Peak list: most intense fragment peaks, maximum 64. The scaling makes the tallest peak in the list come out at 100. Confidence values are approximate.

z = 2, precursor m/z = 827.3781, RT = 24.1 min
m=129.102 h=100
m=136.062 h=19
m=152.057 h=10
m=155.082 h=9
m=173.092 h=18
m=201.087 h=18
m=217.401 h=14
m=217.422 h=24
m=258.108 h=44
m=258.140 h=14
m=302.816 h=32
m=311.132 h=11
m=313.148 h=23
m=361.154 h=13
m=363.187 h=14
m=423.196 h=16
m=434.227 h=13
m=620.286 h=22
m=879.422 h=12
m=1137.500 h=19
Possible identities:
#1 AEGMKEEMKGEASEK: 0.99
PTMs: none; Formula: C66H112N18O27S2; Calculated monoisotopic mass: 1652.7386 Da; Share of listed intensity explained: 58%; Measured neutral mass: 1652.742 Da
Assigned peaks: 363.187 [y3], 434.227 [y4], 620.286 [y6], 879.422 [y8], 1137.500 [y10], 201.087 [b2], 258.108 [b3], 129.102 [y1-H2O], 173.092 [a2]

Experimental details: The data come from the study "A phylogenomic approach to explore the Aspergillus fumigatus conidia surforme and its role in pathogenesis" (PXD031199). Trypsin shaving of the conidial surface of four Aspergillus species (A. fumigatus, A. fischeri, A. oerlinghausenensis, A. lentulus) in resting and swollen (4 h germinated) conidia. The aim is to find surface proteins unique to A. fumigatus. Three biological replicates per species. Conditions of this sample: material: conidial surface peptides (trypsin shaving); medium: potato dextrose agar. Protein cleavage by trypsin. Mass spectrometer: Q Exactive HF.